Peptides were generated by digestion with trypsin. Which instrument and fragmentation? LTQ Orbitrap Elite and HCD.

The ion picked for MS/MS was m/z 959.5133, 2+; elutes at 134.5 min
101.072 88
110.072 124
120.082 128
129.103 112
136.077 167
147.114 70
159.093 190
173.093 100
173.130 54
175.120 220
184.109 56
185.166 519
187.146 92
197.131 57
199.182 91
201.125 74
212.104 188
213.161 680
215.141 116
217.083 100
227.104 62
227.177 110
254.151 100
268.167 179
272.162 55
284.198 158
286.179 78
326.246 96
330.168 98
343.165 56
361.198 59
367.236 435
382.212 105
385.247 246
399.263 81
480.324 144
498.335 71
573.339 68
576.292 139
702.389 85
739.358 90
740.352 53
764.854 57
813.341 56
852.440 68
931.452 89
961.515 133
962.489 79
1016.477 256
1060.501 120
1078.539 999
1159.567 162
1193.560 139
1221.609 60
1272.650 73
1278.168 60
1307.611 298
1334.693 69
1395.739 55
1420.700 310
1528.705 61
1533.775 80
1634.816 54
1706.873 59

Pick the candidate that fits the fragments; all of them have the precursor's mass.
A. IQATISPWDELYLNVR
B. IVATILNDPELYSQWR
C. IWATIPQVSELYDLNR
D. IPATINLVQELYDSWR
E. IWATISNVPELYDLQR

B, which is IVATILNDPELYSQWR.

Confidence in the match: high, 99%
Annotated peaks:
1078.539,y8
213.161,b2
185.166,a2
367.236,b4-H2O
1420.700,y11
1307.611,y10
385.247,b4
175.120,y1
159.093,imm W
268.167,internal ATI-H2O
136.077,imm Y
284.198,b3
480.324,b5-H2O
576.292,y4
1193.560,y9
215.141,internal TI
227.177,internal IL
254.151,internal VAT-H2O
173.093,internal AT
187.146,internal TI-CO
199.182,internal IL-CO
739.358,y5
101.072,imm Q
399.263,internal ATIL
1533.775,y12
286.179,internal ATI
498.335,b5
852.440,y6
227.104,internal PE
361.198,y2
197.131,internal TI-H2O
343.165,internal LND
272.162,internal VAT
1634.816,y13